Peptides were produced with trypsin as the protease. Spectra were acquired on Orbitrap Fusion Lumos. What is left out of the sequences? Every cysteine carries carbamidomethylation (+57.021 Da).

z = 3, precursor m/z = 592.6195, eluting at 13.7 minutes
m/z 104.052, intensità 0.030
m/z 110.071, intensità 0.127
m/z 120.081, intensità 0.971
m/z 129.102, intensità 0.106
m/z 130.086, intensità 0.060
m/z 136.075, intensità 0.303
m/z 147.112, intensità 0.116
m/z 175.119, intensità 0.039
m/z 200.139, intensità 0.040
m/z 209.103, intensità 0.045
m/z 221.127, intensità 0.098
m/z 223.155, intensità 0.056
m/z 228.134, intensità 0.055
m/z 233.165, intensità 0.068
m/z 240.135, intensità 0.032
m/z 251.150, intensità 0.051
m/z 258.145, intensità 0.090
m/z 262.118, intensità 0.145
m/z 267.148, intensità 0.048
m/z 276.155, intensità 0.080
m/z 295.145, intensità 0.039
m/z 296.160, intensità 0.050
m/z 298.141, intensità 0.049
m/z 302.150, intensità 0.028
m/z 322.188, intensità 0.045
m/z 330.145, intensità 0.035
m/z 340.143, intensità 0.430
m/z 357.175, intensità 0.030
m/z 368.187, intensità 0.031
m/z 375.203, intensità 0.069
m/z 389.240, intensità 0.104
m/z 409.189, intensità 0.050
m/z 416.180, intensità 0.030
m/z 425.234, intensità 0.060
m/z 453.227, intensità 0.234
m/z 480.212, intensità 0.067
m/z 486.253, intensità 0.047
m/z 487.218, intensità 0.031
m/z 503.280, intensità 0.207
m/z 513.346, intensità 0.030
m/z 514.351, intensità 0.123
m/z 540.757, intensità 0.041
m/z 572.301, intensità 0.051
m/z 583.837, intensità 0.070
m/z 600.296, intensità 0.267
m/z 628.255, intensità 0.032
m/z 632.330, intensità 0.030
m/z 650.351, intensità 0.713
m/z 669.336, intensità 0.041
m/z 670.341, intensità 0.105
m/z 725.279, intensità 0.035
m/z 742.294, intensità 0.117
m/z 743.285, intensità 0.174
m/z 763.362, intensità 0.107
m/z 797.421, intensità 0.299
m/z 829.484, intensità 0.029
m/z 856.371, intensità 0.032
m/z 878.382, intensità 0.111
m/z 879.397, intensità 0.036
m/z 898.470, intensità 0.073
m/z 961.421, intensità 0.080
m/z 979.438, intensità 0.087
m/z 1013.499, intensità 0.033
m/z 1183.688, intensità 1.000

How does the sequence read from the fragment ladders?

Precursor m/z = 592.6195, charge = 3+, neutral mass = 1774.837 Da.

y series, read from the C-terminus, starting from water plus a proton (19.018):
y1 147.112: +128.094 = K
y2 276.155: +129.043 = E
y3 389.240: +113.085 = L/I
y4 503.280: +114.040 = N
y5 650.351: +147.071 = F
y6 797.421: +147.070 = F
y7 898.470: +101.049 = T
y8 1013.499: +115.029 = D
What remains between the final y ion and the whole peptide (MH+)? 762.34 = a gap, not read here

From the N-terminus, the b series, with one proton (1.007) as its origin:
b(n) 340.143: +339.136 = a gap, not read here
b(n) 453.227: +113.084 = L/I
b(n) 600.296: +147.069 = F
b(n) 763.362: +163.066 = Y
b(n) 878.382: +115.020 = D
b(n) 979.438: +101.056 = T

Together the steps give [gap 339.136]LFYDTFFNLEK, with each open stretch written as its mass. Each L may be isoleucine.

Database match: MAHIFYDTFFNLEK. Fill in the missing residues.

The gap of 339.136 is MAH, calculated 339.137.
The peptide's calculated mass is 1774.839 Da.

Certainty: very high, 99%
Matched peaks: 104.052 M immonium; 110.071 H immonium; 120.081 F immonium; 129.102 y1-18; 130.086 y1-17; 136.075 Y immonium; 147.112 y1; 200.139 NL-28 internal; 209.103 AH internal; 223.155 HI-28 internal; 228.134 NL internal; 251.150 HI internal; 258.145 y2-18; 262.118 FN internal; 267.148 FF-28 internal; 276.155 y2; 295.145 FF internal; 322.188 AHI internal; 340.143 b3; 357.175 NLE internal; 375.203 FNL internal; 389.240 y3; 409.189 FFN internal; 425.234 a4; 453.227 b4; 486.253 y4-17; 503.280 y4; 572.301 a5; 600.296 b5; 650.351 y5; 763.362 b6; 797.421 y6; 878.382 b7; 898.470 y7; 961.421 b8-18; 979.438 b8; 1013.499 y8